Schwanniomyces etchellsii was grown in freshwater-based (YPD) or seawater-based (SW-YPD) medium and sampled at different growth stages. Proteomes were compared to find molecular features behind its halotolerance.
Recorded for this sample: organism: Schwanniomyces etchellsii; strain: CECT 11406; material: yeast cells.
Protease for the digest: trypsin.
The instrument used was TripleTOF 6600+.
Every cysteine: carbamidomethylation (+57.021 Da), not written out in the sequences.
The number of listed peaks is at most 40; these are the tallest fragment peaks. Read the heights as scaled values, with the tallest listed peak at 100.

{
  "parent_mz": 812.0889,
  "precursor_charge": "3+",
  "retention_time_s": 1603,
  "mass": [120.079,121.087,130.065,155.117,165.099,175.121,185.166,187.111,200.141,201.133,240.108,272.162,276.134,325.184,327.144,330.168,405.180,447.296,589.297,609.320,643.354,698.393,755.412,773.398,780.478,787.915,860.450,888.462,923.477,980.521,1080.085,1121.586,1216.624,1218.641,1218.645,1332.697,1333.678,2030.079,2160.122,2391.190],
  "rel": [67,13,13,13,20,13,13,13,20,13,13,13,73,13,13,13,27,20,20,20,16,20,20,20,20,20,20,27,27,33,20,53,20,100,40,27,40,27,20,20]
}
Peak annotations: [(1218.641, "y11+"), (276.134, "b2+"), (120.079, "Imm-F"), (1121.586, "y10+"), (923.477, "y17++"), (405.180, "b3+"), (1332.697, "y12+"), (2030.079, "y19+"), (755.412, "b7-H2O+"), (447.296, "y4+"), (589.297, "b5+"), (787.915, "y14++"), (860.450, "b8+"), (1080.085, "y20++"), (1216.624, "b11+"), (272.162, "ALS internal"), (330.168, "SLE internal")]
Peptide call: FQEALALSLENPPYVADEATKK
Chance of being right: 90%
Lower-ranked matches: none
Chemical formula: C110H172N26O36
Calculated mass: 2433.2428 Da
Precursor error: +0.9 ppm
Cleavages seen: 8 of 21
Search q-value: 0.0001
Observed mass: 2433.245 Da
Stretches of unproven order: F1-Q2, A4-L5, A6-S8, L9-E10, P13-E18, A19-K22